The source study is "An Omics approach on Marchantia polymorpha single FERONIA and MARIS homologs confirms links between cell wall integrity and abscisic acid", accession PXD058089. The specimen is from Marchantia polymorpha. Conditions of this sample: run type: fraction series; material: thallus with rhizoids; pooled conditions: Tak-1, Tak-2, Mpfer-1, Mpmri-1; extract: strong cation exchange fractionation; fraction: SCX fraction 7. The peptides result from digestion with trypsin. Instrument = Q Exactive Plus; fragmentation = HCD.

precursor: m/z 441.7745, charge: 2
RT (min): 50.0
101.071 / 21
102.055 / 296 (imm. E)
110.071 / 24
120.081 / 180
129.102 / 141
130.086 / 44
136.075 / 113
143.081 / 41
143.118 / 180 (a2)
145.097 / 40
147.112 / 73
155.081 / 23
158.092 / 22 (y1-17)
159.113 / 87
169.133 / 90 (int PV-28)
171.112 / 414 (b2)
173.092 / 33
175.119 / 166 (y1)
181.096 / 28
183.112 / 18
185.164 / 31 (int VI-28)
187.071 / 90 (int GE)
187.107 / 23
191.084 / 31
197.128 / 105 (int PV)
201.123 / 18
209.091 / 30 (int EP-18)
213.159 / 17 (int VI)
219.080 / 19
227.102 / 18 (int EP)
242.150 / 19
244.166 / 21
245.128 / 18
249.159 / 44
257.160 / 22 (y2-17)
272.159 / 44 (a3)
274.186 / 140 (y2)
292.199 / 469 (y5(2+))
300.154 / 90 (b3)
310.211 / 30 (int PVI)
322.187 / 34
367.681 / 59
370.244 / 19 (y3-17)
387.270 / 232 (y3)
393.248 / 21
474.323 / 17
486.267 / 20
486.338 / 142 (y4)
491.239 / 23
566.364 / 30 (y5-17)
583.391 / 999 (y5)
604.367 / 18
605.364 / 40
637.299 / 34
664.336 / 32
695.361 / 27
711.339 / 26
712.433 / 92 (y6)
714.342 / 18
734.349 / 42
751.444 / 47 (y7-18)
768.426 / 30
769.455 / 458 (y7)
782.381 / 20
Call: LGEPVIVR, 0.99
Modifications: none
Elemental formula: C40H71N11O11
Monoisotopic mass: 881.5335 Da
Mass error: +1.1 ppm
Intensity explained: 74%